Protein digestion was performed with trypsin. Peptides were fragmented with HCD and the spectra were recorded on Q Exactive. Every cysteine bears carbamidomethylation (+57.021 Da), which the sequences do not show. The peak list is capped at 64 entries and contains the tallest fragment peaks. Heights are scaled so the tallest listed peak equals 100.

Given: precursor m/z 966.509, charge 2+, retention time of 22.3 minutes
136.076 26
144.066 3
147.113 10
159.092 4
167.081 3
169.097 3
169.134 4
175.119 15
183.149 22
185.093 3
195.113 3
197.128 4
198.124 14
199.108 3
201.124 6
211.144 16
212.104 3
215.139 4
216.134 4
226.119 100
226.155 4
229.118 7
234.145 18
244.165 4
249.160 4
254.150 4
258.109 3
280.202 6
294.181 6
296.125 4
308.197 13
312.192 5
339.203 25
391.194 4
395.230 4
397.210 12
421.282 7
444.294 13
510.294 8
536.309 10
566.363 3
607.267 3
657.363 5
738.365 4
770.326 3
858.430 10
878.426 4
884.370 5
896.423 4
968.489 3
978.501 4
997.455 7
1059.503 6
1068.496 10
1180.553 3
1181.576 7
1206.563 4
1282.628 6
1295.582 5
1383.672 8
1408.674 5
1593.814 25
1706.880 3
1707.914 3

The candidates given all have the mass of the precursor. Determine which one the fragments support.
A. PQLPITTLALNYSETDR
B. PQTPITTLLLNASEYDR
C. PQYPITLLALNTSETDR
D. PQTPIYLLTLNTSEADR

A, which is PQLPITTLALNYSETDR.

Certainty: confident
Peak assignments: y1 175.119, y3 391.194, y5 607.267, y6 770.326, y7 884.370, y8 997.455, y9 1068.496, y10 1181.576, y11 1282.628, y12 1383.672, y14 1593.814, y15 1706.880, b2 226.119, b3 339.203, a2 198.124, internal-LP-CO 183.149, internal-IT-H2O 197.128, internal-LP 211.144, internal-IT 215.139, internal-PIT-H2O 294.181, internal-PIT 312.192, imm(Y) 136.076